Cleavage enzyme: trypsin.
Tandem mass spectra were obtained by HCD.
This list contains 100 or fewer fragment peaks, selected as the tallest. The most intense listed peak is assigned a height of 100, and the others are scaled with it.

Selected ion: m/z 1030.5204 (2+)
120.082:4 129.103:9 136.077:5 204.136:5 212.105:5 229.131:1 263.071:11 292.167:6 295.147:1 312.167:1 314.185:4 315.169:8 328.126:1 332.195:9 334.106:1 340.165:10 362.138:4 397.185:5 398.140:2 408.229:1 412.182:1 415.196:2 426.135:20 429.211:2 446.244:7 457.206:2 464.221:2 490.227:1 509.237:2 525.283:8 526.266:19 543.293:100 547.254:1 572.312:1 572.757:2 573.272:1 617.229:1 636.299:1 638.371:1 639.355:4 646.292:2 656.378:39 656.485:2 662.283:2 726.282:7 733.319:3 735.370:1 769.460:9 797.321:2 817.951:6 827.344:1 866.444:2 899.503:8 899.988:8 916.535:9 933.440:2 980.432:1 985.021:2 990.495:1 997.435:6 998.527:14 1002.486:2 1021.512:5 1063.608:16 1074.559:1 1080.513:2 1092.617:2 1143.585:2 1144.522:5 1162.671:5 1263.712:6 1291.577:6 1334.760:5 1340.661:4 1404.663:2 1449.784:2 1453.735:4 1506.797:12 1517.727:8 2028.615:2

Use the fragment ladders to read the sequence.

A neutral mass of 2059.026 Da follows from the precursor at m/z 1030.5204 with charge 2+.

y series, C-terminal residue first, counted from water plus a proton (19.018):
y2 204.136: +185.118 = perhaps G + K (order unknown)
y3 332.195: +128.059 = Q
y4 446.244: +114.049 = N
y5 543.293: +97.049 = P
y6 656.378: +113.085 = L/I
y7 769.460: +113.082 = L/I
y8 916.535: +147.075 = F
y9 1063.608: +147.073 = F
y10 1162.671: +99.063 = V
y11 1263.712: +101.041 = T
y12 1334.760: +71.048 = A
y13 1449.784: +115.024 = D
y14 1506.797: +57.013 = G
Mass difference, last y ion to MH+: 553.24 = an unresolved gap

b series from the N-terminal end, starting value H+ (1.007):
b2 263.071: +262.064 = perhaps D + M(+15.99), or M + M (order unknown)
b3 426.135: +163.064 = Y
b(n) 726.282: +300.147 = an unresolved gap
b(n) 797.321: +71.039 = A
b(n) 997.435: +200.114 = perhaps L/I + S, or T + V (order unknown)
b(n) 1291.577: +294.142 = a mass that would fit F + F
b(n) 1404.663: +113.086 = L/I

b 426.135 plus y 1506.797 differs from the neutral mass plus two protons by 128.11 = K

Combined: {262.064}YKGDATVFFLLPNQ{185.118}. These steps give only the mass of each gap. Read L as L or I.

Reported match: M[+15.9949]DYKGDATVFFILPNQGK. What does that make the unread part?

Gap 262.064 -> M[+15.9949]D (262.062)
Gap 185.118 -> GK (185.116)
Total: 2059.008 Da calculated, 2059.026 Da from the precursor.

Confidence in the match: near certain
Ion assignments:
- 120.082: immonium F
- 129.103: y1-H2O
- 136.077: immonium Y
- 204.136: y2
- 212.105: int. PN
- 263.071: b2
- 292.167: int. YK
- 295.147: int. FF
- 314.185: y3-H2O
- 315.169: y3-NH3
- 332.195: y3
- 340.165: int. PNQ
- 362.138: b3-CH4SO
- 397.185: int. PNQG
- 398.140: a3
- 408.229: int. FFI
- 426.135: b3
- 429.211: y4-NH3
- 446.244: y4
- 464.221: int. DYKG
- 526.266: y5-NH3
- 543.293: y5
- 547.254: b5-CH4SO
- 572.757: b10 2+
- 639.355: y6-NH3
- 646.292: b11 2+
- 656.378: y6
- 662.283: b6-CH4SO
- 726.282: b6
- 733.319: b7-CH4SO
- 769.460: y7
- 797.321: b7
- 817.951: y15 2+
- 899.503: y8-NH3
- 916.535: y8
- 933.440: b9-CH4SO
- 997.435: b9
- 1021.512: prec-H2O 2+
- 1063.608: y9
- 1080.513: b10-CH4SO
- 1162.671: y10
- 1263.712: y11
- 1291.577: b11
- 1334.760: y12
- 1340.661: b12-CH4SO
- 1404.663: b12
- 1449.784: y13
- 1506.797: y14